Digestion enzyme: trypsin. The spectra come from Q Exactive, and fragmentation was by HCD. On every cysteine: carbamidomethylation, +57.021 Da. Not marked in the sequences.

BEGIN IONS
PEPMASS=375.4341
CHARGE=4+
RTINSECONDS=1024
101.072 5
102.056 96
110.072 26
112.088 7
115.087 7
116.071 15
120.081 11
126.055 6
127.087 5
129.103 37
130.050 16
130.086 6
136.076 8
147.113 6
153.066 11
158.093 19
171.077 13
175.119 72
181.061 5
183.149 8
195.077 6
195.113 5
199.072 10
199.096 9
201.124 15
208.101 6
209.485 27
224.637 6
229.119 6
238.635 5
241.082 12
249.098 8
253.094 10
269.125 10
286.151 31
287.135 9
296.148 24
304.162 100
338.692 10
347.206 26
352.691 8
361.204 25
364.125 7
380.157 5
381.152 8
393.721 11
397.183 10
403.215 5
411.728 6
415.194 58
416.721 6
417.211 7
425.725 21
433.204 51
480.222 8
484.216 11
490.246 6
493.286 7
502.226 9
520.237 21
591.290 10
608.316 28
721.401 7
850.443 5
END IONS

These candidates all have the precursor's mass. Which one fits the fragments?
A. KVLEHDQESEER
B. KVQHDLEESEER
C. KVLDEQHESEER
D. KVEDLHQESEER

Candidate B. Totals of matched b and y ions: 7 for A, 11 for B, 7 for C and 7 for D.

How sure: 99%
Fragment matches: {"304.16": "y2+", "102.06": "immonium E", "175.12": "y1+", "415.19": "y3-H2O+", "433.20": "y3+", "286.15": "y2-H2O+", "608.32": "b5+", "110.07": "immonium H", "361.20": "b6++", "296.15": "b5-NH3++", "520.24": "y4+", "425.73": "b7++", "158.09": "y1-NH3+", "201.12": "internal DL-CO", "253.09": "internal HD", "591.29": "b5-NH3+", "287.14": "y2-NH3+", "502.23": "y4-H2O+", "352.69": "b6-NH3++", "480.22": "internal VQHD", "381.15": "y6-NH3++", "493.29": "b4+", "721.40": "b6+", "417.21": "b7-NH3++", "112.09": "immonium R-NH3", "208.10": "y3-H2O++", "416.72": "b7-H2O++", "490.25": "b8++", "229.12": "internal DL", "850.44": "b7+", "238.64": "b4-NH3++", "101.07": "immonium Q"}